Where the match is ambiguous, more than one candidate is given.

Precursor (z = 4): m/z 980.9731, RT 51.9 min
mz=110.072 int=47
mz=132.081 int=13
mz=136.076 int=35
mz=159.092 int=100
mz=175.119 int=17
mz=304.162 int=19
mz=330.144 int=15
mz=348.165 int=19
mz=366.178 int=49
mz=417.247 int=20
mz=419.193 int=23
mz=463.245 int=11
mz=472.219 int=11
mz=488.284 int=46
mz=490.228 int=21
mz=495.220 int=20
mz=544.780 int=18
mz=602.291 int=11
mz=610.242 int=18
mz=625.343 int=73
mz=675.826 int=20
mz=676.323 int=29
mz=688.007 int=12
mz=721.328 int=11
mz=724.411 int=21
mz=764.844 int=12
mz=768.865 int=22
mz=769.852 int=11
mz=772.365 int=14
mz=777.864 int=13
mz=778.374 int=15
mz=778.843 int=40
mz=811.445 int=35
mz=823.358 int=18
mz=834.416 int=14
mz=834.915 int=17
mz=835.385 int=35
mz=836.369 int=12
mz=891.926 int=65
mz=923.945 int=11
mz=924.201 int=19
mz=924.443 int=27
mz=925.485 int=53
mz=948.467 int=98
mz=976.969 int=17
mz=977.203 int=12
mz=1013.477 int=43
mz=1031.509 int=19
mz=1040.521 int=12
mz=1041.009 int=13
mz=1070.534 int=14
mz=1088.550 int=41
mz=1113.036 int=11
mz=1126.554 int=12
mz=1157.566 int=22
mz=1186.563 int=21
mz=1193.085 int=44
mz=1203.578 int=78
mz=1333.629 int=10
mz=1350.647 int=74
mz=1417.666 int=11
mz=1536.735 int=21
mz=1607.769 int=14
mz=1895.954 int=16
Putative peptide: DLHEDNVTEQTHHIIIPSYAAWFDYNSVHAIER (confidence 0.99)
PTMs: none | Elemental formula: C176H254N48O55 | Theoretical neutral mass: 3919.8554 Da | Bond coverage: 23 of 32 | Observed mass: 3919.863 Da
Peaks accounted for:
* 175.119 = y1
* 304.162 = y2
* 417.247 = y3
* 488.284 = y4
* 625.343 = y5
* 724.411 = y6
* 811.445 = y7
* 925.485 = y8
* 463.245 = y8++
* 1088.550 = y9
* 544.780 = y9++
* 1203.578 = y10
* 602.291 = y10++
* 1350.647 = y11
* 675.826 = y11++
* 1536.735 = y12
* 768.865 = y12++
* 1607.769 = y13
* 1013.477 = y17++
* 1126.554 = y19++
* 923.945 = y31++++
* 366.178 = b3
* 495.220 = b4
* 610.242 = b5
* 823.358 = b7
* 778.843 = b13++
* 835.385 = b14++
* 891.926 = b15++
* 948.467 = b16++
* 1040.521 = b18++
* 1157.566 = b20++
* 1193.085 = b21++
* 1070.534 = y9-H2O
* 1186.563 = y10-NH3
* 1333.629 = y11-NH3
* 348.165 = b3-H2O
* 1031.509 = b18-H2O++
* 1113.036 = b19-H2O++
* 419.193 = int PSYA
* 490.228 = int PSYAA
* 110.072 = Imm-H
* 136.076 = Imm-Y
* 159.092 = Imm-W
* 676.323 = y11++ isotope
* 924.201 = y31++++ isotope
* 924.443 = y31++++ 2nd isotope

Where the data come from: The sample under study is from Homo sapiens. Fragmented by HCD.